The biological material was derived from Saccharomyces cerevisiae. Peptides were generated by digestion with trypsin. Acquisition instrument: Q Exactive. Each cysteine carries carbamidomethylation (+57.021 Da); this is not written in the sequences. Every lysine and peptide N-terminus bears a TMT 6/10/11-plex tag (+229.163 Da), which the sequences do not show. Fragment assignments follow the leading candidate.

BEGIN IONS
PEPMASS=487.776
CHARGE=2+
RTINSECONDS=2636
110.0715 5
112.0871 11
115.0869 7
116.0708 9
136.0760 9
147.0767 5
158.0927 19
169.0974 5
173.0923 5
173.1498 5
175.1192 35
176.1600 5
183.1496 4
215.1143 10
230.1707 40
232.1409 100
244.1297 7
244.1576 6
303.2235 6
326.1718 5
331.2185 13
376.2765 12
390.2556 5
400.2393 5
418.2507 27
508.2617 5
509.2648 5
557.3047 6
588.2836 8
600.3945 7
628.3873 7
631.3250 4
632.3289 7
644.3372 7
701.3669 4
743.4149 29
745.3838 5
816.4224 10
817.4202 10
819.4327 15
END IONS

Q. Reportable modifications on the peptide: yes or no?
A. No, none to report.

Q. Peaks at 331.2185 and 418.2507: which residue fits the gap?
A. The peaks are 87.0322 apart, matching serine (S) with residue mass 87.0320.

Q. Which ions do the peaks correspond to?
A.
175.1192 y1
232.1409 y2
557.3047 y5
644.3372 y6
331.2185 b1
418.2507 b2
628.3873 b4
743.4149 b5
158.0927 y1-NH3
215.1143 y2-NH3
400.2393 b2-H2O
303.2235 a1
390.2556 a2
600.3945 a4
326.1718 internal-PLD
112.0871 immonium R-NH3
230.1707 tag ion

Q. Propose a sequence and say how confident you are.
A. TSPLDGR 98%

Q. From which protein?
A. ER-derived vesicles protein ERV46 (ERV46, P39727), residues 283 to 289.